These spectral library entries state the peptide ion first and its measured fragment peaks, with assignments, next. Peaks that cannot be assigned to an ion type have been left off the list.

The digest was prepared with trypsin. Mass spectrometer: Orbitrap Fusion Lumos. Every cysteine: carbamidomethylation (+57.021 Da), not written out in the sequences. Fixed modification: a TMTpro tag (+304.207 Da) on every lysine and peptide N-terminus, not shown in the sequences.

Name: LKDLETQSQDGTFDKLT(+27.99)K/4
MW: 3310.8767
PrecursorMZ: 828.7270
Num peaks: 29
305.214 248 intact tag
390.303 102 a1
418.299 249 b1
425.804 162 b2^2+
451.321 357 y1
463.286 98 y6^3+
483.316 999 b3^2+
539.858 218 b4^2+
562.351 179 y2-H2O
563.377 711 y4^2+
580.362 125 y2
604.379 574 b5^2+
654.904 331 b6^2+
693.447 247 y3
694.429 216 y6^2+
709.924 113 b7-H2O^2+
718.934 574 b7^2+
773.459 717 y8^2+
817.474 391 b9-H2O^2+
824.471 414 precursor-NH3^4+
824.718 452 precursor-NH3^4+ 13C
883.992 321 b10^2+
911.510 150 b16^3+
912.499 111 b11^2+
938.519 267 y11^2+
965.629 141 b3
1117.589 118 y14^2+
1174.135 190 y15^2+
1766.976 110 b10
Assignment confidence: strong, 90%

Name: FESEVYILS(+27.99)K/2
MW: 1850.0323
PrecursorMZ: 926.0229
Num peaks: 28
305.214 211 intact tag
424.288 161 a1
451.320 323 y1
452.283 347 b1
548.335 77 y2-H2O
553.327 72 a2
566.347 385 y2
581.327 387 b2
668.359 197 b3
679.430 587 y3
769.404 135 a4
779.387 37 b4-H2O
792.514 300 y4
797.399 791 b4
868.470 155 a5
896.468 917 b5
917.016 49 precursor-H2O^2+
955.576 485 y5
1031.536 91 a6
1054.647 189 y6
1059.530 999 b6
1144.627 55 a7
1172.615 646 b7
1183.691 78 y7
1270.718 147 y8
1285.703 201 b8
1399.756 95 y9
1400.730 62 b9
Assignment confidence: strong, 90%

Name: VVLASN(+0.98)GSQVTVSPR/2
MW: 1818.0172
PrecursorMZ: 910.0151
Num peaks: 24
272.172 85 y2
305.214 103 intact tag
342.175 41 y3-NH3
359.204 65 y3
376.287 126 a1
404.283 502 b1
458.269 58 y4
503.351 374 b2
559.319 53 y5
616.435 199 b3
687.473 164 b4
774.504 82 b5
889.528 154 b6
901.007 47 precursor-H2O^2+
912.491 41 y9-H2O
913.477 36 y9-NH3
930.499 999 y9
1045.526 239 y10
1132.558 221 y11
1161.645 69 b9
1203.598 280 y12
1260.716 43 b10
1316.684 241 y13
1415.748 360 y14
Assignment confidence: very strong, 99%